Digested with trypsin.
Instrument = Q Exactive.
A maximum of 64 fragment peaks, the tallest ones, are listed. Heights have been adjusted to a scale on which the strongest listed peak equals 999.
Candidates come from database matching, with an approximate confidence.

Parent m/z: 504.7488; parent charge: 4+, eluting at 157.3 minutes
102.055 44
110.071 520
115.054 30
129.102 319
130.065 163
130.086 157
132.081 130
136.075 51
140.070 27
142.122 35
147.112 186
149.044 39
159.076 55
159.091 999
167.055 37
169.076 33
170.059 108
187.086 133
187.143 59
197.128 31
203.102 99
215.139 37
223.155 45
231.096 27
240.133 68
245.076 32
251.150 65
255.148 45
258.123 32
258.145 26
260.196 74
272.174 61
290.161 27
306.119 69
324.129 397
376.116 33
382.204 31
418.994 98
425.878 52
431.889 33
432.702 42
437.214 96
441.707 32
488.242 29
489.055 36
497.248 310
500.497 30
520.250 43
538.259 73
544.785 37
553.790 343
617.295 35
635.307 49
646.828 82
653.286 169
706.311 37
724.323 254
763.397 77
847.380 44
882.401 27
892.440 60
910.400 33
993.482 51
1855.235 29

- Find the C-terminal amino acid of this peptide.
  K, lysine.

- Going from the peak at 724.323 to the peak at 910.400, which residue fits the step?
  Taking the difference yields 186.077, in agreement with tryptophan (W), residue mass 186.079.

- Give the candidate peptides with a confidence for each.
  DAHITDAWLTEKEDMLK
Posterior probability: 0.99

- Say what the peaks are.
  102.055 → imm E
110.071 → imm H
129.102 → y1-H2O
130.086 → y1-NH3
147.112 → y1
159.076 → a2
159.091 → imm W
187.143 → IT-CO internal
197.128 → IT-H2O internal
203.102 → TE-CO internal
215.139 → IT internal
223.155 → HI-CO internal
231.096 → TE internal
240.133 → EK-H2O internal
245.076 → ED internal
251.150 → HI internal
258.123 → AW internal
258.145 → EK internal
260.196 → y2
306.119 → b3-H2O
324.129 → b3
376.116 → EDM internal
382.204 → y6^2
437.214 → b4
488.242 → y8-H2O^2
497.248 → y8^2
520.250 → b5-H2O
538.259 → b5
544.785 → y9-H2O^2
553.790 → y9^2
617.295 → y5-H2O
635.307 → y5
646.828 → y10^2
653.286 → b6
706.311 → b7-H2O
724.323 → b7
763.397 → y6
882.401 → a8
892.440 → y7
910.400 → b8
993.482 → y8

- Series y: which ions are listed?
  y1, y2, y5, y6, y7, y8, y9 and y10.

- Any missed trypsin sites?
  1 left uncut: after K12.

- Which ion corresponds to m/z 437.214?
  The peak at m/z 437.214 is assigned to b4, which represents the first 4 residues (DAHI), charge 1+.

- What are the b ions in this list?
  b3, b4, b5, b6, b7 and b8.